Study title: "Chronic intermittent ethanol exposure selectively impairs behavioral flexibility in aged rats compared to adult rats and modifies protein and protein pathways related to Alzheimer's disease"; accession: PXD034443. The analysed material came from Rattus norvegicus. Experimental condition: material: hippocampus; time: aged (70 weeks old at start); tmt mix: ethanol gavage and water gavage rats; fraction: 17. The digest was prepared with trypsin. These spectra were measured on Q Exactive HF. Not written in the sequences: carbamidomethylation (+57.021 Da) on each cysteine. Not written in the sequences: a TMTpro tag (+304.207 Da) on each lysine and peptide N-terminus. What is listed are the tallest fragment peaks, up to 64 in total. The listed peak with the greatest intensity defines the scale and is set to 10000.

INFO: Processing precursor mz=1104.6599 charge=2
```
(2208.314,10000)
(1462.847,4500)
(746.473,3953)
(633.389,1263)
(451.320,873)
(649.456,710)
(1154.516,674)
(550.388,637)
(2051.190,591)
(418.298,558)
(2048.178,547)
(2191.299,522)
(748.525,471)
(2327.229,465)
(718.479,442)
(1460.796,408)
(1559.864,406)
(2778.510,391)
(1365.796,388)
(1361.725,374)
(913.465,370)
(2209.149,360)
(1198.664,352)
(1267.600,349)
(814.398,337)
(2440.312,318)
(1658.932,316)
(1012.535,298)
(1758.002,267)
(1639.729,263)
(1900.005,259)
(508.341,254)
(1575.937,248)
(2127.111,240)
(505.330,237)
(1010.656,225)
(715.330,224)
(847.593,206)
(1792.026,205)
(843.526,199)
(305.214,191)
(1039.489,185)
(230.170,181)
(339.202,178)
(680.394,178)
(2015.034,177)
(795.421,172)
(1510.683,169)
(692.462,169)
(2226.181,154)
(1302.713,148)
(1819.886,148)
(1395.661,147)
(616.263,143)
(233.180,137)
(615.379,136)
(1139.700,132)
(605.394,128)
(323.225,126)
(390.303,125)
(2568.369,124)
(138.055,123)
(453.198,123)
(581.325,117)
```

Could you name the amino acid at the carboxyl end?
Lysine [K].

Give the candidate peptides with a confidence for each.
LSQLPPEEYVVVVK
Certainty: 99%

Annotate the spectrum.
305.214	tag ion
339.202	internal QLP
390.303	a1
418.298	b1
451.320	y1
453.198	internal PPEE
505.330	b2
550.388	y2
605.394	a3
615.379	b3-H2O
616.263	internal PPEEY
633.389	b3
649.456	y3
715.330	internal PPEEYV
718.479	a4
746.473	b4
748.525	y4
843.526	b5
847.593	y5
1010.656	y6
1139.700	y7
1198.664	b8
1361.725	b9
1365.796	y9
1460.796	b10
1462.847	y10
1559.864	b11
1575.937	y11
1658.932	b12
1758.002	b13
2208.314	parent